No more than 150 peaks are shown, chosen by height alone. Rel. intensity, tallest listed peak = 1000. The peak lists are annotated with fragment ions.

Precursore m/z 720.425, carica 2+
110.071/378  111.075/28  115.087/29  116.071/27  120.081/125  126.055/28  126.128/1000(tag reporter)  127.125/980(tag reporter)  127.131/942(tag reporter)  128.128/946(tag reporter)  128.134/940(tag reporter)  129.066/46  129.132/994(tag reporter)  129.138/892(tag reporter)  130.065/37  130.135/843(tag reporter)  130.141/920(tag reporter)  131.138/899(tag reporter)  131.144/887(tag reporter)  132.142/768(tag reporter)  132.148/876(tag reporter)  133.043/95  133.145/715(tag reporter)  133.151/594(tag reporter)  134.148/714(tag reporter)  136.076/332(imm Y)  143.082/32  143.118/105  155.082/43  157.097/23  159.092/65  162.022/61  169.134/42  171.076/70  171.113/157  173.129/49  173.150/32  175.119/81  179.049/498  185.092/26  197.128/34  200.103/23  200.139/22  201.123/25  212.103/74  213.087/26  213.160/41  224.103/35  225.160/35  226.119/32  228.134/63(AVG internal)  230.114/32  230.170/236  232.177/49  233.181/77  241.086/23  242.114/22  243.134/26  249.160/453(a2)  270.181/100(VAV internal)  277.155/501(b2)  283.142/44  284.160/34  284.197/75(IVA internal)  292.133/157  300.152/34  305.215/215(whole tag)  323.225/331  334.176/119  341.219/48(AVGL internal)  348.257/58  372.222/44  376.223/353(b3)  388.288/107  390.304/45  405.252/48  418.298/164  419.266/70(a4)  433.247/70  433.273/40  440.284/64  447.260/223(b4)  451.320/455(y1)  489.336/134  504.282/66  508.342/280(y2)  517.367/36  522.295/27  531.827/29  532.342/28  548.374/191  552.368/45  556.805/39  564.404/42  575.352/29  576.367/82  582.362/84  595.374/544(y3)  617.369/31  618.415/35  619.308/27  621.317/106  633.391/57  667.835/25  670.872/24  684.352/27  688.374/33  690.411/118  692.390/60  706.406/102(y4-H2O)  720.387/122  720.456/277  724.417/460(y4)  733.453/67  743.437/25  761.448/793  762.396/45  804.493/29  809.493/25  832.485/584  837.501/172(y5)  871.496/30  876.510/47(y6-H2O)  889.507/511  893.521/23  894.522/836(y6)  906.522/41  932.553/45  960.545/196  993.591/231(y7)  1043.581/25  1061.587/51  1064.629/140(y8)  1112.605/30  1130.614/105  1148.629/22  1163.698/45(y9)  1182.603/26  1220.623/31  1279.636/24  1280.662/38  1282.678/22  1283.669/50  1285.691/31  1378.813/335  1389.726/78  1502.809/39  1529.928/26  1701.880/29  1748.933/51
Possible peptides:
  YIVAVGLESGK(tmtpro) - 99%
PTMs: a TMTpro tag on K11
Calculated mass: 1438.8356 Da
Protein: Elongator complex protein 2 (Elp2, Q496Z0)
Location: 736-746
Organism: Rattus norvegicus
Neutral mass: 1438.835 Da
Order not fixed by the main ion series: Y1-I2

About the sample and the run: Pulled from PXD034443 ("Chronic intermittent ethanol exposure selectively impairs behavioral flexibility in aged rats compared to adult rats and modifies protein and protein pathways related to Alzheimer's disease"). Species sampled: Rattus norvegicus. The sample: material: hippocampus; time: young adult (8 weeks old at start); tmt mix: ethanol gavage and water gavage rats; fraction: 2. The enzyme used for digestion was trypsin. Measured on Q Exactive HF.